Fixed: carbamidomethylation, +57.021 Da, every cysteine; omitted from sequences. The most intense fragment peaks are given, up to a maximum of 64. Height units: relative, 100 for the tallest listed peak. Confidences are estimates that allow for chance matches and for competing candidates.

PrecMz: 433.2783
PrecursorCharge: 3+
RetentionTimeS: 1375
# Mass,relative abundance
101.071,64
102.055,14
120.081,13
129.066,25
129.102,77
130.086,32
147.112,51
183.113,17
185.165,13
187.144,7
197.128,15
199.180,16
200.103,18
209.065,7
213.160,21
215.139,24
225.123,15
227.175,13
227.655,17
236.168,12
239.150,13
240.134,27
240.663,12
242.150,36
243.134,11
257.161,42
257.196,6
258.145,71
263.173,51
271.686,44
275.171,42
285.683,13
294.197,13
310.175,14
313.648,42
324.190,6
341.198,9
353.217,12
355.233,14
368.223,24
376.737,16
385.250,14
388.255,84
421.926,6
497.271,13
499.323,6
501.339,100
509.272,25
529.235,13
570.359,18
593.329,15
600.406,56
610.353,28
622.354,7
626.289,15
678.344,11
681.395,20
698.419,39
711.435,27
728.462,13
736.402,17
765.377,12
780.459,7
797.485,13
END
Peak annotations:
- 147.112: y(1) +K
- 275.171: y(2) +Q
- 388.255: y(3) +L
- 501.339: y(4) +L
- 600.406: y(5) +V
- 728.462: y(6) +Q
- 257.196: b(2) +KK
- 129.102: b(2) 2+
- 499.323: b(4) +EL
- 570.359: b(5) +A
- 285.683: b(5) 2+
- 698.419: b(6) +Q
- 797.485: b(7) +V
- 130.086: y(1)-NH3
- 257.161: y(2)-H2O
- 258.145: y(2)-NH3
- 711.435: y(6)-NH3
- 681.395: b(6)-NH3
- 341.198: b(6)-NH3 2+
- 780.459: b(7)-NH3
- 185.165: int(VL-CO)
- 199.180: int(LL-CO)
- 200.103: int(AQ)
- 213.160: int(VL)
- 215.139: int(EL-CO)
- 225.123: int(EL-H2O)
- 227.175: int(LL)
- 242.150: int(LQ)
- 243.134: int(EL)
- 355.233: int(LLQ)
- 101.071: imm Q
- 102.055: imm E
Ranked matches:
1. KKELAQVLLQK: high
Calculated mass: 1296.8129 Da; Intensity explained: 64%; Bond coverage: 8 of 10; Protein's organism: Homo sapiens; Measured neutral mass: 1296.813 Da

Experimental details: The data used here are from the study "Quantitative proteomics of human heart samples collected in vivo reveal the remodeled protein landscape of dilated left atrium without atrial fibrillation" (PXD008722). This one is from Homo sapiens. Proteolysis: trypsin. How were the spectra acquired? On Q Exactive, using HCD.